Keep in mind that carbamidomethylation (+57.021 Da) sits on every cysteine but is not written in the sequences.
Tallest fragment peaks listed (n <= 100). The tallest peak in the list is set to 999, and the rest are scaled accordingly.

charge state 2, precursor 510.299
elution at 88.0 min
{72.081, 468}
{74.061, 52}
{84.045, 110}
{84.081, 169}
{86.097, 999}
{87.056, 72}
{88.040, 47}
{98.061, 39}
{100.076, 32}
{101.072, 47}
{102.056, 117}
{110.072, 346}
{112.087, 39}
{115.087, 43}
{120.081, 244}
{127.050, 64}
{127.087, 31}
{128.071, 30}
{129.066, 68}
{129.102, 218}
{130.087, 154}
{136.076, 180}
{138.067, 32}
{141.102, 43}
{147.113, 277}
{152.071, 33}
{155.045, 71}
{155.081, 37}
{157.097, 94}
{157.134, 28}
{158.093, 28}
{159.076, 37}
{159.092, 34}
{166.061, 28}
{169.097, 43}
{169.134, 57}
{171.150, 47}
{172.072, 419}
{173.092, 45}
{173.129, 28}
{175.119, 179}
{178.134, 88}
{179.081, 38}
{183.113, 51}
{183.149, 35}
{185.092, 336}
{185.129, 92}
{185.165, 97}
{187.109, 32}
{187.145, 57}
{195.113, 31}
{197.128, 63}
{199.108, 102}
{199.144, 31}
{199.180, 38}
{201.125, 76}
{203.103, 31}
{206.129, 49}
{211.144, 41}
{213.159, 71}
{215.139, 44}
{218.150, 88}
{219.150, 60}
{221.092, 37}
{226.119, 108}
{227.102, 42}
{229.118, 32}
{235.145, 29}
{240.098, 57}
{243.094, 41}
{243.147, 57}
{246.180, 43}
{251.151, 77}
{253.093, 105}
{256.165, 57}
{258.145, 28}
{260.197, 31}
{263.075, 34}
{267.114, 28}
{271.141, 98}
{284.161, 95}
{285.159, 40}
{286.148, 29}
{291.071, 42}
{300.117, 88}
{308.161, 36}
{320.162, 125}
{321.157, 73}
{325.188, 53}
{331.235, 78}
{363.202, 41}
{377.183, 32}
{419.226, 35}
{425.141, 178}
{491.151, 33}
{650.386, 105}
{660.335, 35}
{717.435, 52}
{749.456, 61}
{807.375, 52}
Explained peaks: 147.113 (y1 +K), 218.150 (y2 +A), 331.235 (y3 +L), 650.386 (y6 +GYV), 749.456 (y7 +V), 172.072 (b2 +GN), 271.141 (b3 +V), 129.102 (y1-H2O), 130.087 (y1-NH3), 201.125 (y2-NH3), 155.045 (b2-NH3), 243.147 (a3), 256.165 (VVG internal), 320.162 (VGY internal), 419.226 (VVGY internal), 72.081 (imm(V)), 84.081 (imm(K-NH3)), 86.097 (imm(L/I)), 87.056 (imm(N)), 136.076 (imm(Y))
Call: GNVVGYVLAK
Confidence: 0.98
Calculated monoisotopic mass: 1018.5811 Da; Cleavages seen: 6 of 9; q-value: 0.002; Organism: Caenorhabditis elegans; Measured neutral mass: 1018.583 Da; Order taken from the database: G1-N2, G5-V7

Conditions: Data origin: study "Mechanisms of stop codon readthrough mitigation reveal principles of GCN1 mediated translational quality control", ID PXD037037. The study's record names Caenorhabditis elegans and Homo sapiens. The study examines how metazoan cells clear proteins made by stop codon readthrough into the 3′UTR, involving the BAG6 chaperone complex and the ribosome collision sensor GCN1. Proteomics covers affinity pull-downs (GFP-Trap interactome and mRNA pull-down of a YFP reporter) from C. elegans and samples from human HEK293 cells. Proteolysis: trypsin. Data were collected with HCD fragmentation on Q Exactive HF.